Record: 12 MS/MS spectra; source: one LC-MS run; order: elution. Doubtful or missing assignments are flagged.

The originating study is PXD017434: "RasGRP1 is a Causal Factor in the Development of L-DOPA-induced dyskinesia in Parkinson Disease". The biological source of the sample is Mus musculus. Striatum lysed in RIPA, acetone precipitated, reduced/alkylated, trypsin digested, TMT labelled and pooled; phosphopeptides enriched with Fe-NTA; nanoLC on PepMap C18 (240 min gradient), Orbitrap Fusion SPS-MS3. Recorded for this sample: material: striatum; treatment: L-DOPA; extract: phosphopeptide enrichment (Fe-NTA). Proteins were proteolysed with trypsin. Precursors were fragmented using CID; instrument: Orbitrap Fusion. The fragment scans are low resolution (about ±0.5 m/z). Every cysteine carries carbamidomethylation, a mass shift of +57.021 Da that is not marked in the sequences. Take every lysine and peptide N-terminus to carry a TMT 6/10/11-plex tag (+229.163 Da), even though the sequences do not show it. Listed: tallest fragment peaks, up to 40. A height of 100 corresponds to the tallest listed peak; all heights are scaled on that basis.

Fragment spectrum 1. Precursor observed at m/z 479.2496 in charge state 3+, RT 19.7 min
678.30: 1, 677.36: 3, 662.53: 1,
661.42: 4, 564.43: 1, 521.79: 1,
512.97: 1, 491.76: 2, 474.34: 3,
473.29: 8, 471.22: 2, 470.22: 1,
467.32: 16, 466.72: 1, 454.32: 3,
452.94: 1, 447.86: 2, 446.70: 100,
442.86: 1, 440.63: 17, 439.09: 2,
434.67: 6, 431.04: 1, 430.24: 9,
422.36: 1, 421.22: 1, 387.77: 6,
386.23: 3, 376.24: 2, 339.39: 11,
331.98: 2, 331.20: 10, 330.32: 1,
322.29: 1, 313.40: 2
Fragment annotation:
376.24: y1 +K
661.42: y4 +PST
331.20: y4++
454.32: b2 +HS
677.36: b5-H3PO4
387.77: b6-H3PO4++
471.22: b7-H2O++
339.39: b5-H3PO4++ or a1
446.70: precursor-H3PO4+++
662.53: y4 iso1
678.30: b5-H3PO4 iso1
Best match: HSPGS(+79.97)PSTK
How sure: 95%
Next best: HS(+79.97)PGSPSTK (5%)
Formula: C53[13C]8H101N14[15N]2O21P
Mass error: -0.3 ppm
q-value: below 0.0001

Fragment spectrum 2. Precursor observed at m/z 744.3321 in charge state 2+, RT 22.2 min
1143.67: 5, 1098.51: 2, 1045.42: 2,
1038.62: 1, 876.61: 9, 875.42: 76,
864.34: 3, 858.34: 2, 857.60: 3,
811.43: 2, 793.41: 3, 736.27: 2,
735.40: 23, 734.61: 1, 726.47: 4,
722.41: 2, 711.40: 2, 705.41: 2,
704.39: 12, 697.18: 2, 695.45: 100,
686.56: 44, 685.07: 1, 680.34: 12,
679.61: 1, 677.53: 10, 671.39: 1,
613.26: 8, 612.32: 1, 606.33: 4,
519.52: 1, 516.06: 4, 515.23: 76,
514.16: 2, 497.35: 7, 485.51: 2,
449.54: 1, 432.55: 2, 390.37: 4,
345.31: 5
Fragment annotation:
390.37: y3 +SQR
606.33: y5 +SE
677.53: y6 +A
875.42: y8 +PT
1143.67: y10 +ST(+79.97)
345.31: b1 +D
613.26: b3 +ST(+79.97)
857.60: y8-H2O
1045.42: y10-H3PO4
515.23: b3-H3PO4
612.32: b4-H3PO4
793.41: b5-H2O
864.34: b6-H2O
695.45: precursor-H3PO4++
735.40: precursor-H2O++
516.06: b3-H3PO4 iso1
876.61: y8 iso1
Best match: DST(+79.97)PTASESQR
How sure: 90%
Next best: DS(+79.97)TPTASESQR (5%)
Formula: C53[13C]4H96N16[15N]O27P
Mass error: -0.5 ppm
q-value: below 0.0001

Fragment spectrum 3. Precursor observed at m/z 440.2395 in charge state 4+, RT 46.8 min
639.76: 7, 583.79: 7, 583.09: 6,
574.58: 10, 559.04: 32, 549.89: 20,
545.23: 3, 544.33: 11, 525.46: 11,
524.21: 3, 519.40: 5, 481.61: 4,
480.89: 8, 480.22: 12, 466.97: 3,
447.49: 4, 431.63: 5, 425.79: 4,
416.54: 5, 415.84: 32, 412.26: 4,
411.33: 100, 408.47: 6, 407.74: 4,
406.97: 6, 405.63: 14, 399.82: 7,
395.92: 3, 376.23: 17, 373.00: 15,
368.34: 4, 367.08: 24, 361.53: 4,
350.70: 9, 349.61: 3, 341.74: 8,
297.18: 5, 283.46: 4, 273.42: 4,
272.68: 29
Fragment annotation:
376.23: y1 +K
544.33: y3 +PA
272.68: y3++
367.08: b1 +H
480.22: b2 +L
480.89: b6++
350.70: y5-H3PO4++
559.04: b8-H3PO4++
415.84: precursor-H3PO4++++
545.23: y3 iso1
Best match: HLLETHSS(+79.97)PAK
How sure: 95%
Next best: HLLETHS(+79.97)SPAK (5%)
Formula: C69[13C]8H127N18[15N]2O24P
Mass error: +0.6 ppm
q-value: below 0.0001

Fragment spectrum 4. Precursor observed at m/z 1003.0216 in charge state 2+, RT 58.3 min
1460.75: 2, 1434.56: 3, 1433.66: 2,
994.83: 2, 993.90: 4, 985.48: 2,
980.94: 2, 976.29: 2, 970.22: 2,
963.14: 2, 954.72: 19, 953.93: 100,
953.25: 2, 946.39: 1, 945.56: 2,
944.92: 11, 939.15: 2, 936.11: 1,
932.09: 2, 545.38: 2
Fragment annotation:
545.38: b3 +TLT
953.93: precursor-H3PO4++
Best match: TLTS(+79.97)GSRESNISSK
How sure: 15%
Next best: TLTSGSRES(+79.97)NISSK (15%); TLTSGS(+79.97)RESNISSK (10%); TLTSGSRESNIS(+79.97)SK (10%)

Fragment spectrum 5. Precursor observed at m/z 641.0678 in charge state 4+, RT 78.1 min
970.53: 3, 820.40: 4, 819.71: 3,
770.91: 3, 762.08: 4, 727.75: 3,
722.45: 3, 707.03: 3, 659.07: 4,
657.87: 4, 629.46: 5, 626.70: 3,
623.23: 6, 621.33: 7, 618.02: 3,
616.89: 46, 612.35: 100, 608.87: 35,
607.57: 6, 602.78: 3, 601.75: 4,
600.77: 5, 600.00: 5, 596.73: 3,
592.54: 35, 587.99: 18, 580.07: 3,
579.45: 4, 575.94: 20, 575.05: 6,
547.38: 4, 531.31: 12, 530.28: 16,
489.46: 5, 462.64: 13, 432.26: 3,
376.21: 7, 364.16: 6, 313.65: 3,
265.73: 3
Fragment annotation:
376.21: y1 +K
489.46: y2 +L
462.64: y6++
432.26: b2 +SD
547.38: b3 +D
657.87: b8-H3PO4++
770.91: b10-H3PO4++
616.89: precursor-H3PO4++++
Best match: SDDS(+79.97)KSSS(+79.97)PEPVTHLK
How sure: 45%
Next best: SDDSKS(+79.97)SS(+79.97)PEPVTHLK (25%); SDDSKSS(+79.97)S(+79.97)PEPVTHLK (20%)

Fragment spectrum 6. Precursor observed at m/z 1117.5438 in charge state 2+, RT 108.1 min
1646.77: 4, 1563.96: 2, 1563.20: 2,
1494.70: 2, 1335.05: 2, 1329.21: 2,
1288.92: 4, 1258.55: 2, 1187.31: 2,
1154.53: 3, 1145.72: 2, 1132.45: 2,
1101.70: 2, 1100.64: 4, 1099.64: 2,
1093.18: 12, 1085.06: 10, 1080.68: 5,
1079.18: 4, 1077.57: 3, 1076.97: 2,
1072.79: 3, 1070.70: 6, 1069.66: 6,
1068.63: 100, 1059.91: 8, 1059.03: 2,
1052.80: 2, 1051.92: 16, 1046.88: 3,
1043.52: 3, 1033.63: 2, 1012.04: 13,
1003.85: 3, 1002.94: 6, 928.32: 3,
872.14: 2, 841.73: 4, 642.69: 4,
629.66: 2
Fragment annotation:
928.32: y8
1154.53: y10 +PE
1494.70: y13 +PSR
1080.68: b8
1646.77: b13
1051.92: b17++
1563.96: y14-H3PO4
872.14: b15-H3PO4++
1068.63: precursor-H3PO4++
Best match: SGQAS(+79.97)PSRPESPRPPFDL
How sure: 85%
Next best: S(+79.97)GQASPSRPESPRPPFDL (10%)
Formula: C91[13C]4H150N26[15N]O33P
Mass error: -0.0 ppm
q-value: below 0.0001

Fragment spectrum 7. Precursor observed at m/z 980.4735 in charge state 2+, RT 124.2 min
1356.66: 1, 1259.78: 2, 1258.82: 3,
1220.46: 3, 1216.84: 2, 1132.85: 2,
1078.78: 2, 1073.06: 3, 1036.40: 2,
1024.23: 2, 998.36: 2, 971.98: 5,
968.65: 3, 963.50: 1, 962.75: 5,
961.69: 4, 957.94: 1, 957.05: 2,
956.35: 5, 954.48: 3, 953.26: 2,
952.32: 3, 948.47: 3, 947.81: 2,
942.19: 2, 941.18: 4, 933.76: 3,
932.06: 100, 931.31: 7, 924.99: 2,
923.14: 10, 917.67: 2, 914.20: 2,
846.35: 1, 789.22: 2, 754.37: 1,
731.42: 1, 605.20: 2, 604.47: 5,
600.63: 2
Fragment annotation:
941.18: y9
923.14: y9-H2O
914.20: b6-H2O
942.19: y9 iso1
Best match: EQLMNSSLGS(+79.97)GTASLR
How sure: 45%
Next best: EQLMNS(+79.97)SLGSGTASLR (35%)

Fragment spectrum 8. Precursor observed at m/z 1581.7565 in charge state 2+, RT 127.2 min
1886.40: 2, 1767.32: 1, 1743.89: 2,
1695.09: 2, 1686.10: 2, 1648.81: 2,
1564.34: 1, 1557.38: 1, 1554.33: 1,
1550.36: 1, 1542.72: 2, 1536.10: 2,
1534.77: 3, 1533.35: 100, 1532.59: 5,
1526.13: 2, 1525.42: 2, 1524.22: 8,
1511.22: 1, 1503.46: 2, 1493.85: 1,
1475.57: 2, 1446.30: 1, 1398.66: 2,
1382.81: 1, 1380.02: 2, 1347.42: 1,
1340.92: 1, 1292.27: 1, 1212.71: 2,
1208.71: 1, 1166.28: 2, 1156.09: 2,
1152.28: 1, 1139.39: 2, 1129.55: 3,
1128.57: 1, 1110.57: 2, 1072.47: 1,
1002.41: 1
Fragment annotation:
1110.57: b8-H2O
Best match: AFYGSEEDEAKGPGS(+79.97)EEAATAALPAR
How sure: 30%
Next best: AFYGSEEDEAKGPGSEEAAT(+79.97)AALPAR (15%); AFYGS(+79.97)EEDEAKGPGSEEAATAALPAR (10%)

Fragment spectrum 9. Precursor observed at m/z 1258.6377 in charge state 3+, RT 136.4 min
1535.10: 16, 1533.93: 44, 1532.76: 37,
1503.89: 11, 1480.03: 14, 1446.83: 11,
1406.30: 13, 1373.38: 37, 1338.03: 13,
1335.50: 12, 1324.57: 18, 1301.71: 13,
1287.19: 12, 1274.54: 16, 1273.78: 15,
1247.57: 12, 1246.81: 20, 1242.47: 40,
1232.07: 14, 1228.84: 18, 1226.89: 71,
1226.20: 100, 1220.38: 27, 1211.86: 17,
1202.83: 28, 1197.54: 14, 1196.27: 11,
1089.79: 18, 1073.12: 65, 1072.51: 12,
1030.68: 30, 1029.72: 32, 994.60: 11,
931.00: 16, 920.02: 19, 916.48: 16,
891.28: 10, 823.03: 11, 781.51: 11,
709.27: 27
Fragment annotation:
1029.72: y8
1273.78: y10 +PF
891.28: b6
1373.38: b20++
1532.76: b12-H3PO4
1324.57: b20-H3PO4++
1072.51: b17++ or y16++
1226.20: precursor-H3PO4+++
1533.93: b12-H3PO4 iso1
Best match: TQSESETQESLT(+79.97)PSEVTKPFPPSDASVK
How sure: 35%
Next best: TQSESETQES(+79.97)LTPSEVTKPFPPSDASVK (15%)

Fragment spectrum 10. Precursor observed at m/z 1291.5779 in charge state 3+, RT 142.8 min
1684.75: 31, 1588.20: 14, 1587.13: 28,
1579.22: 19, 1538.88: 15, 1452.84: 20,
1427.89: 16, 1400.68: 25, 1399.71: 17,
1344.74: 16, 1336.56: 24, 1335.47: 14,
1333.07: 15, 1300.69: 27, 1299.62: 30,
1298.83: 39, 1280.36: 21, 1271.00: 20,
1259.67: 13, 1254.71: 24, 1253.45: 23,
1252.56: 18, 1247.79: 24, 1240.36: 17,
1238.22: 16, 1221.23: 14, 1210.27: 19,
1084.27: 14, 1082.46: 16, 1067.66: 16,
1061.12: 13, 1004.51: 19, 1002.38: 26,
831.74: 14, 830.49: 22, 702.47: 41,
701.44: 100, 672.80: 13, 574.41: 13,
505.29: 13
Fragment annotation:
505.29: y2 +EK
701.44: y4 +PV
830.49: y5 +E
1298.83: y9
1399.71: y10 +T
1002.38: y15++
1210.27: y19++
574.41: b4
1082.46: b8
1252.56: b10 +GI
1336.56: b23++
1587.13: b27++
1684.75: b14 or b29++
702.47: y4 iso1
Best match: GSAES(+79.97)PDEGITTTEGEGECEQTPEELEPVEK
How sure: 70%
Next best: n/a

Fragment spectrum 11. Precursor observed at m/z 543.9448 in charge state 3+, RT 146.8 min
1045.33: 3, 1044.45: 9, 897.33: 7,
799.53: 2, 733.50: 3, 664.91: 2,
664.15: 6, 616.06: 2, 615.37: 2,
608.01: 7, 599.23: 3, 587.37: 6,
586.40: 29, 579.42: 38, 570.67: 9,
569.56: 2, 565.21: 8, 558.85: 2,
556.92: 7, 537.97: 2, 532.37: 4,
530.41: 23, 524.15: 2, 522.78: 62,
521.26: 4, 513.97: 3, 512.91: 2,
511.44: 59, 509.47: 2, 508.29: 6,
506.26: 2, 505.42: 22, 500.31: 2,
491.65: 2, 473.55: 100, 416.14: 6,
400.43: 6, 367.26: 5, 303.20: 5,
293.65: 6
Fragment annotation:
303.20: y2 +QR
586.40: y5 +IGI
293.65: y5++
733.50: y6 +F
367.26: y6++
897.33: b6
1044.45: b7 +F
522.78: b7++
579.42: b8++ +I
608.01: b9++ +G
508.29: y9-H2O++
799.53: b6-H3PO4
400.43: b6-H3PO4++
530.41: b8-H3PO4++
570.67: b8-H2O++ or b8-NH3++
511.44: precursor-H3PO4+++
587.37: y5 iso1
1045.33: b7 iso1
Best match: SLS(+79.97)ADNFIGIQR
How sure: 65%
Next best: S(+79.97)LSADNFIGIQR (30%)

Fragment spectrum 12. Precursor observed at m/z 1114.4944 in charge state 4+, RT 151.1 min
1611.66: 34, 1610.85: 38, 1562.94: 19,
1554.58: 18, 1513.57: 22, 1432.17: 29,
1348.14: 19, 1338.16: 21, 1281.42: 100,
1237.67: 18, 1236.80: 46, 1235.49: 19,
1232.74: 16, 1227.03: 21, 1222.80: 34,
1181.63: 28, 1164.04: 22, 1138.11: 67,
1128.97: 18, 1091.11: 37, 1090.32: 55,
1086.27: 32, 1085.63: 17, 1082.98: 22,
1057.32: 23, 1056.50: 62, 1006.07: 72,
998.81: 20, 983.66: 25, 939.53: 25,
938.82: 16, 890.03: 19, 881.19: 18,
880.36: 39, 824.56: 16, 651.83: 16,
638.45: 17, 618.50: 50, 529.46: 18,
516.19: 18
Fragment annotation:
880.36: y7
1138.11: y9 +EE
1235.49: y10 +P
618.50: y10++
1348.14: y11 +L
1006.07: y17++
1056.50: y18++ +T
1181.63: y20++ +SY
1513.57: y26++
516.19: b3 +ASQ
651.83: b10++
1222.80: b21++
1554.58: b27++
1610.85: b28++ +L
1128.97: y19-H2O++
1281.42: y22++ or y34+++
1090.32: precursor-H3PO4++++
881.19: y7 iso1
Best match: ASQPS(+79.97)PPAQEAGYSTLAQSYTPDHPSELPEEPSS(+79.97)PQER
How sure: 65%
Next best: ASQPS(+79.97)PPAQEAGYSTLAQSYTPDHPSELPEEPS(+79.97)SPQER (15%)